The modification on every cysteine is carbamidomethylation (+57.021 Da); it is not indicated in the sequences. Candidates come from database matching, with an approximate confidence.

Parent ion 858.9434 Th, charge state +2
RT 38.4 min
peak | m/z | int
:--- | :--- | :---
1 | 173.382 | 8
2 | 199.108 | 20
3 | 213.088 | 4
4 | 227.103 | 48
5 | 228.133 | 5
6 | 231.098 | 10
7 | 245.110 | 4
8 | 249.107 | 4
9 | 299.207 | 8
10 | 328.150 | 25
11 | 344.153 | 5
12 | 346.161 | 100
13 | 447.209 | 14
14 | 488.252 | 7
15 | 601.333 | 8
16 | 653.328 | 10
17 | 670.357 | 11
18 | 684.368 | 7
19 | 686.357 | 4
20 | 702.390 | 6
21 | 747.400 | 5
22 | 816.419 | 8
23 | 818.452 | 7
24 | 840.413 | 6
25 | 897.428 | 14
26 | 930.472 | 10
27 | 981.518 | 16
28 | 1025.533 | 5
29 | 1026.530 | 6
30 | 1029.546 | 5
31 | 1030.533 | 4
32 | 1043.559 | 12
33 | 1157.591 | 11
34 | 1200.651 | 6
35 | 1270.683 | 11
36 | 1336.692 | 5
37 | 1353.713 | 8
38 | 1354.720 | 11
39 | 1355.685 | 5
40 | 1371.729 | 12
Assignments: 249.107 [y2+ +ET]; 346.161 [y3+ +P]; 447.209 [y4+ +T]; 228.133 [b3+ +LGG]; 670.357 [b7+]; 930.472 [b9+ +PY]; 1043.559 [b10+ +L]; 1157.591 [b11+ +N]; 1270.683 [b12+ +L]; 1371.729 [b13+ +T]; 231.098 [y2-H2O+]; 328.150 [y3-H2O+]; 653.328 [b7-NH3+]; 1025.533 [b10-H2O+]; 1026.530 [b10-NH3+]; 1353.713 [b13-H2O+]; 1354.720 [b13-NH3+]; 199.108 [internal-TP]; 227.103 [internal-PE]; 488.252 [internal-NPYL]; 601.333 [internal-PYLNL]
Peptide call: LGGVTQNPYLNLTPET (prob. 99%)
Modifications: none
Calculated monoisotopic mass: 1715.8730 Da
Share of listed intensity explained: 73%
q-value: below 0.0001
Protein match: Periplasmic oligopeptide-binding protein (oppA, A0A0D8FXN5)
Residues: 606-621
Neutral mass: 1715.872 Da

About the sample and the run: organism=Ferrimicrobium acidiphilum DSM 19497. Sample details: strain: DSM 19497; material: cells. Digestion protease: trypsin. Fragmentation by HCD; spectra measured on Orbitrap Fusion.